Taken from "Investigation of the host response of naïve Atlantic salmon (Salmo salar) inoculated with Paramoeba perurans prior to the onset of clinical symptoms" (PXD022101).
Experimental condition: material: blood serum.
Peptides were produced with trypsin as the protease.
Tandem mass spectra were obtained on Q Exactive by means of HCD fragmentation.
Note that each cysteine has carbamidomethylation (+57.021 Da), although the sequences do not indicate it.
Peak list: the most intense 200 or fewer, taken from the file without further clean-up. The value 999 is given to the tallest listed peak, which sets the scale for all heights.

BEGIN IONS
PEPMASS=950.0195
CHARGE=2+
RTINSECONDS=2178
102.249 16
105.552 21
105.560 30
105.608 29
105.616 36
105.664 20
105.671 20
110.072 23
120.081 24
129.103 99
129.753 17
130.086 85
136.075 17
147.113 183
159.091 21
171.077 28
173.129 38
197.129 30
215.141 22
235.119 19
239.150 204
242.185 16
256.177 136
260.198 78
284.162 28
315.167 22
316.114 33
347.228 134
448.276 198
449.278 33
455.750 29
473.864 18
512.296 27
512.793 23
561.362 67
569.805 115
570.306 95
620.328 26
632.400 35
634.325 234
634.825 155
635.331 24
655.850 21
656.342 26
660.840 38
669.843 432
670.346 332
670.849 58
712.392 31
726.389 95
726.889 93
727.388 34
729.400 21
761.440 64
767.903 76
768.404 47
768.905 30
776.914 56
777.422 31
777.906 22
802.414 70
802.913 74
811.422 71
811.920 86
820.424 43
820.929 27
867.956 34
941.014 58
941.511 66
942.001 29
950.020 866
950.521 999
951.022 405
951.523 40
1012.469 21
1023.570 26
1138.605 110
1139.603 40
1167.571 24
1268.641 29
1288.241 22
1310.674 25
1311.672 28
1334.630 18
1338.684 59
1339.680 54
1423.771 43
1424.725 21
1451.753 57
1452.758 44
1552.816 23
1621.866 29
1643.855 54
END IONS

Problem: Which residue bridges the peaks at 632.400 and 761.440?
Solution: The gap amounts to 129.040; the matching residue is glutamate (E) at residue mass 129.043.

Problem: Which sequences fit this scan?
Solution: VRPHVGTYLDEAITSIK
Confidence: very high, 99%

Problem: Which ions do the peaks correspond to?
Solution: immonium H = 110.072; y1-H2O = 129.103; y1-NH3 = 130.086; immonium Y = 136.075; y1 = 147.113; int(IT-H2O) = 197.129; int(IT) = 215.141; int(PH) = 235.119; b2-NH3 = 239.150; y2-H2O = 242.185; b2 = 256.177; y2 = 260.198; int(DEA) = 316.114; y3 = 347.228; y4 = 448.276; y4 M+1 = 449.278; b8++ = 455.750; b9++ = 512.296; b9++ M+1 = 512.793; y5 = 561.362; b10++ = 569.805; b10++ M+1 = 570.306; y6 = 632.400; b11++ = 634.325; b11++ M+1 = 634.825; b11++ M+2 = 635.331; y12++ = 655.850; b12-H2O++ = 660.840; b12++ = 669.843; b12++ M+1 = 670.346; b12++ M+2 = 670.849; b13++ = 726.389; b13++ M+1 = 726.889; b13++ M+2 = 727.388; y7 = 761.440; b14-H2O++ = 767.903; b14-H2O++ M+1 = 768.404; b14-H2O++ M+2 = 768.905; b14++ = 776.914; b14++ M+1 = 777.422; b15-H2O++ = 811.422; b15-NH3++ = 811.920; b15++ = 820.424; b15++ M+1 = 820.929; b16-H2O++ = 867.956; prec-H2O++ = 941.014; prec-H2O++ M+1 = 941.511; prec++ = 950.020; prec++ M+1 = 950.521; prec++ M+2 = 951.022; prec++ M+3 = 951.523; b9 = 1023.570; b10 = 1138.605; b10 M+1 = 1139.603; y12 = 1310.674; y12 M+1 = 1311.672; b12 = 1338.684; b12 M+1 = 1339.680; a13 = 1423.771; b13 = 1451.753; b13 M+1 = 1452.758; b14 = 1552.816; y15 = 1643.855